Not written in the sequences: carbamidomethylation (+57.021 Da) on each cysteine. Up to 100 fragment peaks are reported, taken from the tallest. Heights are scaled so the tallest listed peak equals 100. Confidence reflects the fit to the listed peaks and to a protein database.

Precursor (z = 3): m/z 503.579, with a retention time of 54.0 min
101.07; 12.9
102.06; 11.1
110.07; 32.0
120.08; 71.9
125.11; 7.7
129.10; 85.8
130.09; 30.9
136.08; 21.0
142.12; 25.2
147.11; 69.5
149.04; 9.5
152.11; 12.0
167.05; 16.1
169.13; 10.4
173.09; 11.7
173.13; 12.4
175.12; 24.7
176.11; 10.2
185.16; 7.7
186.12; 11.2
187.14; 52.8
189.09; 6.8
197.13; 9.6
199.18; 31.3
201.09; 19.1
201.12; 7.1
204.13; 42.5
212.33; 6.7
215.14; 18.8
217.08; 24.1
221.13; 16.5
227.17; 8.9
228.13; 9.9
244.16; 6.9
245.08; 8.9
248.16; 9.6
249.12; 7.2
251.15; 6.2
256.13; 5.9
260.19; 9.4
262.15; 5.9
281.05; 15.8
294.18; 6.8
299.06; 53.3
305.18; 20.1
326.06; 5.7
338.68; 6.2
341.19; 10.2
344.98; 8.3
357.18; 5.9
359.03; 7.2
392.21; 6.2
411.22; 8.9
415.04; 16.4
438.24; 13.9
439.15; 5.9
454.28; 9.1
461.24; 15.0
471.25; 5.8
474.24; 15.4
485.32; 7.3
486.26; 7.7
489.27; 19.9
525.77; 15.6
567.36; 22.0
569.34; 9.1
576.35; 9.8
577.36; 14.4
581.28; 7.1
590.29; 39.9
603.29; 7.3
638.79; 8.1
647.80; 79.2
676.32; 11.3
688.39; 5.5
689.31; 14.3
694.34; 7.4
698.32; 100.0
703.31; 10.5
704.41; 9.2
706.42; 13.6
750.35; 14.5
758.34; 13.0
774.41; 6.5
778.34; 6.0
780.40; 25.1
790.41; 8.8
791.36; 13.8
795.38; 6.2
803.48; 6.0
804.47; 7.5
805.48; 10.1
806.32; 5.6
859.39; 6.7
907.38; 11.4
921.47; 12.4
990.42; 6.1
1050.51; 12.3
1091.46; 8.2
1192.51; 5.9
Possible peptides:
* LTDEEFREPSTGK	confident, 99%
Theoretical neutral mass: 1507.7155 Da | Intensity explained: 46% | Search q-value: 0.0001 | Organism: Mus musculus | Measured neutral mass: 1507.715 Da | Order taken from the database: R7-E8
Peak identities: y_1 +K = 147.11, y_2 +G = 204.13, y_3 +T = 305.18, y_4 +S = 392.21, y_5 +P = 489.27, y_7 +RE = 774.41, y_8 +F = 921.47, y_8++ = 461.24, y_9 +E = 1050.51, y_9++ = 525.77, y_10++ +E = 590.29, y_11++ +D = 647.80, y_12++ +T = 698.32, b_2 +LT = 215.14, y_1-H2O = 129.10, y_1-NH3 = 130.09, y_2-H2O = 186.12, y_5-H2O = 471.25, y_10-H2O++ = 581.28, y_11-H2O++ = 638.79, y_12-H2O++ = 689.31, b_2-H2O = 197.13, a_2 = 187.14, imm E = 102.06, imm F = 120.08

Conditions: Derived from Mus musculus. Recorded for this sample: genotype: wild type; material: kidney; extract: integral membrane fraction (carbonate-extracted); time: adult. Proteins were proteolysed with trypsin.